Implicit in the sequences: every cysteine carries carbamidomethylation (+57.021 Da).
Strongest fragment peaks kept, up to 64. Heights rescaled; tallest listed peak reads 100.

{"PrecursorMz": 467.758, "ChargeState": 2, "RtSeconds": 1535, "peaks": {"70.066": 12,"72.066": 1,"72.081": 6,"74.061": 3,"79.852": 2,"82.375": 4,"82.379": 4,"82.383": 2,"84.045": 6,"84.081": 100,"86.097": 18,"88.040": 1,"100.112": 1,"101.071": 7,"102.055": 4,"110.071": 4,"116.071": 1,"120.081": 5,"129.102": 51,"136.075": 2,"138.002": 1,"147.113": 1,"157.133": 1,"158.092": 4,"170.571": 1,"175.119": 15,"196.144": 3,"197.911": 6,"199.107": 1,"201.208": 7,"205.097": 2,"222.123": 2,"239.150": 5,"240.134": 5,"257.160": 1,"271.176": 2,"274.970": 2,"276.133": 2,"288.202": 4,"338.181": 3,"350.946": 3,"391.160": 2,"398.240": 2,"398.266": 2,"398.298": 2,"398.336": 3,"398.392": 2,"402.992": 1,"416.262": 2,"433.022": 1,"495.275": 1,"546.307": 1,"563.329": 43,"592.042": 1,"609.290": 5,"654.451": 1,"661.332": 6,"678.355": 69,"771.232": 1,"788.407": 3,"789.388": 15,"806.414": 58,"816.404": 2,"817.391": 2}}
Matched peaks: 84.08 is imm(K-NH3), 678.36 is y5, 806.41 is y6, 563.33 is y4, 86.10 is imm(L/I), 175.12 is y1, 789.39 is y6-NH3, 101.07 is imm(Q), 84.05 is imm(Q-NH3), 661.33 is y5-NH3, 240.13 is b2-NH3, 120.08 is imm(F), 239.15 is b2-H2O, 288.20 is y2, 158.09 is y1-NH3, 788.41 is y6-H2O, 416.26 is y3, 391.16 is internal QDF, 271.18 is y2-NH3, 276.13 is internal FQ, 88.04 is imm(D), 546.31 is y4-NH3, 257.16 is b2
Rank 1: KQDFQIR (confidence 99%)
Modified residues: none | Theoretical neutral mass: 933.5032 Da | Explained intensity: 70% | Bonds covered: 6 of 6 | Observed mass: 933.501 Da

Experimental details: The sample was taken from Schistosoma mansoni. The sample: material: esophageal fragment of adult worm; time: adult, 45 days after mouse infection. Proteins were digested with trypsin. The mass spectrometer used for acquisition was Q Exactive HF.